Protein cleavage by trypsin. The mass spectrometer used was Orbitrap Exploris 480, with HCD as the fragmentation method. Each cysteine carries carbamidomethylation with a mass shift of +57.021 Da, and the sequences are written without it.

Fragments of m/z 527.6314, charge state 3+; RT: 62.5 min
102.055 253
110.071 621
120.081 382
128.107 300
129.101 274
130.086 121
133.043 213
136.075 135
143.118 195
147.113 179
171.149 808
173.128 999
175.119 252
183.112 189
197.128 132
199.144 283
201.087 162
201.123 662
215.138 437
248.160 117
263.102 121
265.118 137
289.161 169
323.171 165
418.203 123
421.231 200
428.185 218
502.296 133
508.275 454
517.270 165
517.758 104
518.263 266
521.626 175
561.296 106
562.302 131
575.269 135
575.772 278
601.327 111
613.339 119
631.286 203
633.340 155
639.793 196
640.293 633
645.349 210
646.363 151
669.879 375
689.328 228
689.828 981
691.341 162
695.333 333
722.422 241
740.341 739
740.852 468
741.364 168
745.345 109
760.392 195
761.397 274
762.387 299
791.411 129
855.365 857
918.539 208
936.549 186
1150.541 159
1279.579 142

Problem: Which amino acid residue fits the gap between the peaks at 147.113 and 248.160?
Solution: The residue mass of threonine (T) is 101.048, which matches the gap of 101.047.

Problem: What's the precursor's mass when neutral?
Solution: The expression (m/z − 1.00728) × 3 evaluates to 1579.872 Da.

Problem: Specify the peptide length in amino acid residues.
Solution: Number of residues: 13.

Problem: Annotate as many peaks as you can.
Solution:
147.113,y1 +K
248.160,y2 +T
508.275,y4 +PY
323.171,y5²⁺ +H
421.231,y7²⁺ +PV
613.339,y10²⁺ +LRD
669.879,y11²⁺ +I
936.549,b8
129.101,y1-H2O
130.086,y1-NH3
722.422,b6-H2O
918.539,b8-H2O
102.055,a1
215.138,a2
521.626,parent-H2O³⁺
110.071,immonium H
136.075,immonium Y

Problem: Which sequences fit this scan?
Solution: EIILRDPVHPYTK
Probability correct: 99%
Alternative assignments: none

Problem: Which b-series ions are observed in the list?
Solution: b8.

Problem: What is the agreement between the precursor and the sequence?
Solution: Error +0.1 ppm vs. calculated m/z 527.6314.

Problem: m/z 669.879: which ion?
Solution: m/z 669.879, ion y11²⁺, the last 11 residues (ILRDPVHPYTK), charge 2+.